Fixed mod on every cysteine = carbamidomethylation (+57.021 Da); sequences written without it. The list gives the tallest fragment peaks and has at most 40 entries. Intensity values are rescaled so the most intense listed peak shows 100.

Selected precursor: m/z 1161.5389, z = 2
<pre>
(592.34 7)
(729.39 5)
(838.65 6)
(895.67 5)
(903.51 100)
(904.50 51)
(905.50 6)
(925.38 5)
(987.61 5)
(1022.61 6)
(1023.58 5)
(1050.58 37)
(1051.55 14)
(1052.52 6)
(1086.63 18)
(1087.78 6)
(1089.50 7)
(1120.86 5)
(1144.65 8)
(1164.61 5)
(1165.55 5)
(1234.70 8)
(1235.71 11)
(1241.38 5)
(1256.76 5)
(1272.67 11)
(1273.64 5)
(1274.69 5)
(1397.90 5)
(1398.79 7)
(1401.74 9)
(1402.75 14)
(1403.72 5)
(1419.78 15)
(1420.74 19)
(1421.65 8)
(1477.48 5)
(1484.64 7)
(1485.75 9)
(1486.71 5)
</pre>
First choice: VNFAAM[+15.9949]GMSYALFPTLCAGER - low, 45% / VNFAAMGM[+15.9949]SYALFPTLCAGER - low, 45%
These differ only in where the modification sits.
Source protein: Glycosyltransferase family 1 protein (L860_04240, A0A9X5LUZ8); Species: Cutibacterium granulosum
Identified fragments (top candidate): 903.51: y(8)+, 904.50: y(8)+ iso1, 1050.58: y(9)+, 1419.78: b(13)+, 1051.55: y(9)+ iso1, 1402.75: b(13)-NH3+, 1272.67: b(12)+, 1401.74: b(13)-H2O+, 1234.70: y(11)+, 592.34: y(5)+, 1403.72: b(13)-NH3+ iso1, 1273.64: b(12)+ iso1, 925.38: b(9)+, 1397.90: y(12)+

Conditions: Species of origin: Cutibacterium granulosum DSM 20700. The peptides come from proteins digested with trypsin. Data were collected with CID fragmentation on Orbitrap Fusion Lumos. Fragment masses are of low resolution, good to about 0.5 m/z.